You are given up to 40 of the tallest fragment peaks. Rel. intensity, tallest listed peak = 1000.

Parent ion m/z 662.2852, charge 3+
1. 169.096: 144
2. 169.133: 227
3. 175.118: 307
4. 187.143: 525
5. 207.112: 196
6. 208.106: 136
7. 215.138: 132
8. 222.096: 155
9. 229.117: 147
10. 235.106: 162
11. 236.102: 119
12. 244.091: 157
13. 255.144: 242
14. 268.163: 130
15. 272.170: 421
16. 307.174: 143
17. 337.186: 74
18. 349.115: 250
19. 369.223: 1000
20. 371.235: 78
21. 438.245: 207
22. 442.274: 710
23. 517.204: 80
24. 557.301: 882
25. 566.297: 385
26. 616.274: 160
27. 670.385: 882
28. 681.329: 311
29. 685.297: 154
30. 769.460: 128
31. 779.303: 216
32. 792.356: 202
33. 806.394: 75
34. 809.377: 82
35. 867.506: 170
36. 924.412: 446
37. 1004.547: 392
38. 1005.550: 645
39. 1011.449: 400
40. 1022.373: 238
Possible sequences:
  NSM(+15.99)PAVSFLDQDQS(+79.97)PPR (confident, 99%)
Modified residues: oxidation on M3 and phosphorylation on S14; Monoisotopic mass: 1983.8398 Da; Intensity explained: 38%; Stretches of unproven order: N1-M3, P4-A5, S7-Q11, D12-S14
Annotation: 175.118 [y1], 272.170 [y2], 369.223 [y3], 779.303 [y6], 685.297 [y11(2+)], 349.115 [b3], 517.204 [b5], 616.274 [b6], 255.144 [y2-17], 438.245 [y4-98], 566.297 [y5-98], 681.329 [y6-98], 809.377 [y7-98], 924.412 [y8-98], 268.163 [int(PAV)]

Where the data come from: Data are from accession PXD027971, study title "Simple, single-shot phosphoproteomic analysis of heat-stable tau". Organisms in this study: Macaca mulatta and Rattus norvegicus. Peptides were generated by digestion with trypsin. Data acquired on Q Exactive.